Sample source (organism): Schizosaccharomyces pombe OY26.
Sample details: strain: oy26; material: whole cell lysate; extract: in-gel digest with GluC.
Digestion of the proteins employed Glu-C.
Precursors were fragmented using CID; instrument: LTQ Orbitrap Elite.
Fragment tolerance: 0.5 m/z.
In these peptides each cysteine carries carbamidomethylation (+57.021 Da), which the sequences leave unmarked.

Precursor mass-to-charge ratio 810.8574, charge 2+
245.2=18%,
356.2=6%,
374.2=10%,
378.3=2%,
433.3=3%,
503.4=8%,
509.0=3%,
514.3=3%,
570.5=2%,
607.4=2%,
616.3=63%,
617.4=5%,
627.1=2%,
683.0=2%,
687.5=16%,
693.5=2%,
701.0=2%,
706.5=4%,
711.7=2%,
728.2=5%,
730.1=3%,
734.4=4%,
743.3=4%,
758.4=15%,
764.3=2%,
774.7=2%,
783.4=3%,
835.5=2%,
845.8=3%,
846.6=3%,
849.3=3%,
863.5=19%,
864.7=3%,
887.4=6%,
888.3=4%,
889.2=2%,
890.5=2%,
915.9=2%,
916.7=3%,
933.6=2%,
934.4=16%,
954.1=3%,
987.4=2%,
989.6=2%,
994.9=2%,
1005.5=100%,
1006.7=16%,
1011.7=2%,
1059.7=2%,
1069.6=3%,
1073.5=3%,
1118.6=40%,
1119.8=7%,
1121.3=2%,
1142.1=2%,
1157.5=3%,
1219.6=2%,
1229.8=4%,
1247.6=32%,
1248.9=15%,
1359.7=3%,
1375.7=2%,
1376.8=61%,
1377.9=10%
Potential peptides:
1. AVFDDWEAALEEPE | 99%
Mods: none
Theoretical neutral mass: 1619.6991 Da
Error: +0.7 ppm
Intensity explained: 78%
Backbone bonds with an ion: 9 of 13
Species: Schizosaccharomyces pombe
Neutral mass: 1619.700 Da
Interpreted peaks:
b9	1005.5
y5	616.3
b12	1376.8
b10	1118.6
b11	1247.6
b7	863.5
y2	245.2
y6	687.5
b8	934.4
y7	758.4
y3	374.2
b12 isotope	1377.9
y4	503.4
y8	887.4
y3-H2O	356.2
y5 isotope	617.4
b6	734.4
y8 isotope	888.3
a6	706.5
b4	433.3
y9	1073.5
b12-NH3	1359.7
a7	835.5
b9-H2O	987.4
a11	1219.6